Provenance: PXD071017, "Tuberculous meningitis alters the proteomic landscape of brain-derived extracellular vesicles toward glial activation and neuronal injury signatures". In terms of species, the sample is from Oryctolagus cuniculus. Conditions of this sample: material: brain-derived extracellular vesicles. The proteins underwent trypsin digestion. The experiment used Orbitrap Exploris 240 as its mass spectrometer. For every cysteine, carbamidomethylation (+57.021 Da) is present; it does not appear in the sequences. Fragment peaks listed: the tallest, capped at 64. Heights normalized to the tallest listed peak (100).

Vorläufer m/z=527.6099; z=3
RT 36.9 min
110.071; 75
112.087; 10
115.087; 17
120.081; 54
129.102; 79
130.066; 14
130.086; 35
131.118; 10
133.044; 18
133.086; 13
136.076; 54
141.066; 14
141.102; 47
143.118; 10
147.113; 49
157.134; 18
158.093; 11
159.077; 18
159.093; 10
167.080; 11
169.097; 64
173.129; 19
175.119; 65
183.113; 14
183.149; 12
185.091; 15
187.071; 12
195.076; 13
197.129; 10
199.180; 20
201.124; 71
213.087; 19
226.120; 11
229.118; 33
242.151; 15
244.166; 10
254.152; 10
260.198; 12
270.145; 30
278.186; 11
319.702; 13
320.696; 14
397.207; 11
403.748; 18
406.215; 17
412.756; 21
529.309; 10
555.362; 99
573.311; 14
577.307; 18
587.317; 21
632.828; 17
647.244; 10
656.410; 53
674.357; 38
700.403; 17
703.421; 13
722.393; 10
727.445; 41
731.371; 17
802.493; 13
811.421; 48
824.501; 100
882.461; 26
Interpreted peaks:
- 175.119: y1
- 573.311: y5
- 674.357: y6
- 811.421: y7
- 406.215: y7++
- 882.461: y8
- 577.307: y11++
- 187.071: b2
- 632.828: b12++
- 158.093: y1-NH3
- 397.207: y7-H2O++
- 159.077: a2
- 110.071: imm(H)
- 112.087: imm(R-NH3)
Candidate sequences:
1. ADLQSALAHTQQAAR (0.99)
Mods: none; Formula: C65H109N23O23; Monoisotopic mass: 1579.8067 Da; Explained intensity: 22%; Bonds covered: 8 of 14; Observed mass: 1579.808 Da